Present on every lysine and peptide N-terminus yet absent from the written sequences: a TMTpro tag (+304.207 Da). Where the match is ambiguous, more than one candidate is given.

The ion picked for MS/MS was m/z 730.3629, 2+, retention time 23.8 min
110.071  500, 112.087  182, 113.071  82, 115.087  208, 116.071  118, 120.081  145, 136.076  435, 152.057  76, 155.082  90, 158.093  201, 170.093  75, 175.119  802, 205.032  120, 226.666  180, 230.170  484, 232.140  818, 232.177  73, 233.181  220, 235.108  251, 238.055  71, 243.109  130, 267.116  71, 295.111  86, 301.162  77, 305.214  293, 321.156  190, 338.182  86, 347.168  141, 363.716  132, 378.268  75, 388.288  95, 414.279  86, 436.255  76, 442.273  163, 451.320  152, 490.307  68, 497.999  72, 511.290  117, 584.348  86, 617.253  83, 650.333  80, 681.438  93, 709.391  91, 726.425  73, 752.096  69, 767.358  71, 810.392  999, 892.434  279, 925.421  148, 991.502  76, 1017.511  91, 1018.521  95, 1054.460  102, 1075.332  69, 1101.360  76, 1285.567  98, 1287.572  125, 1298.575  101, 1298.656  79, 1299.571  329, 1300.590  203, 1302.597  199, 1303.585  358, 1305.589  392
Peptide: TEN(deam)GGQVMYR
Reliability: high, 99%
Other contenders: nothing close
Chemical formula: C55[13C]7H99N15[15N]2O21S
Monoisotopic mass: 1458.7098 Da
Error: +1.0 ppm
Explained intensity: 35%
Taxon: Homo sapiens
Order not fixed by the main ion series: G4-Q6
Explained peaks: 112.087 = immonium R-NH3 | 136.076 = immonium Y | 158.093 = y1-NH3 | 175.119 = y1 | 243.109 = internal GGQ | 305.214 = tag ion | 321.156 = y2-NH3 | 338.182 = y2 | 378.268 = a1 | 650.333 = b3 | 810.392 = y7 | 892.434 = b6 | 925.421 = y8 | 991.502 = b7 | 1054.460 = y9

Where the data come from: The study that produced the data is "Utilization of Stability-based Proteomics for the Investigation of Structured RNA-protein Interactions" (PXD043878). This sample is of Homo sapiens origin. The sample: strain: LNCaP; material: nuclear lysate. Digestion protease: trypsin. Mass spectrometer Orbitrap Exploris 480, fragmentation HCD.